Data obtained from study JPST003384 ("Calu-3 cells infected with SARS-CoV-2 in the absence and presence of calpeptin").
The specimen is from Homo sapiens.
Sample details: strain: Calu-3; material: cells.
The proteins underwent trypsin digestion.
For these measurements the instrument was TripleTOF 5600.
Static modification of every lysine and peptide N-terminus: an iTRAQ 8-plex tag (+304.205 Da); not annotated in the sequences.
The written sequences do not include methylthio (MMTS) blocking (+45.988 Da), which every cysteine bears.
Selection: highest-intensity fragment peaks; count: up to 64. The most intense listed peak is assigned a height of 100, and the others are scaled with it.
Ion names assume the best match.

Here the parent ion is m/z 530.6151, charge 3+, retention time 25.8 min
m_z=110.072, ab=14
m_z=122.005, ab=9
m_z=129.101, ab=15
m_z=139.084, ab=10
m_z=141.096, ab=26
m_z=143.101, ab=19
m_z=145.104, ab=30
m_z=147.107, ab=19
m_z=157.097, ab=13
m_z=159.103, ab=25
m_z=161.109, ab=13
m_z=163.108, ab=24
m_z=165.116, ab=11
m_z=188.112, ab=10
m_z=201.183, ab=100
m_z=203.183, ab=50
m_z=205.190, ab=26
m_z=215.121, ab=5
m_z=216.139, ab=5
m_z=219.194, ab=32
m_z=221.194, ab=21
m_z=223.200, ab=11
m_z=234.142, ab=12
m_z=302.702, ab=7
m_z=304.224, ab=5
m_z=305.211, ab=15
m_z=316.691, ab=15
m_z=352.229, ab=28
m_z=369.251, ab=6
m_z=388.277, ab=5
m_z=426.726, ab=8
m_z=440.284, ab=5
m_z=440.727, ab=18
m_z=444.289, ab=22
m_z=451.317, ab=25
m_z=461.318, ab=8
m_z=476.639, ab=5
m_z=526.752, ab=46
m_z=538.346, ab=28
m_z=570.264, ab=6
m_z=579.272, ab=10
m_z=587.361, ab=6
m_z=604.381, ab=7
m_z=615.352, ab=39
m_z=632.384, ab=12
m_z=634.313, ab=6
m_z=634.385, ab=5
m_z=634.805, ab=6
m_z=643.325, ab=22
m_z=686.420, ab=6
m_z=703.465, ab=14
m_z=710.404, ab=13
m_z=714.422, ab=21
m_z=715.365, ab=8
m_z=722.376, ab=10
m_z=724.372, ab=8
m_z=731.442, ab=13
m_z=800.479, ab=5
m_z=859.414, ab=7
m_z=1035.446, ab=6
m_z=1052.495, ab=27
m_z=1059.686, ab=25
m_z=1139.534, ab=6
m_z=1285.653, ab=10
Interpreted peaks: cleaved tag 305.211; b(3)++ 316.691; b(5)++ 440.727; y(1) 451.317; b(1) 461.318; b(7)++ 526.752; y(2) 538.346; b(8)++ 570.264; a(3) 604.381; b(3)-NH3 615.352; b(3) 632.384; y(4) 710.404; b(4)-NH3 714.422; b(4) 731.442; b(7)-NH3 1035.446; b(7) 1052.495; b(8) 1139.534
Sequences that fit: {"RGNVCGDSK": "99%"}
PTMs: only the fixed ones; Elemental formula: C50[13C]14H112N20[15N]2O20S2; Precursor error: -2.5 ppm; Organism: Homo sapiens; Order not fixed by the main ion series: G2-N3, G6-D7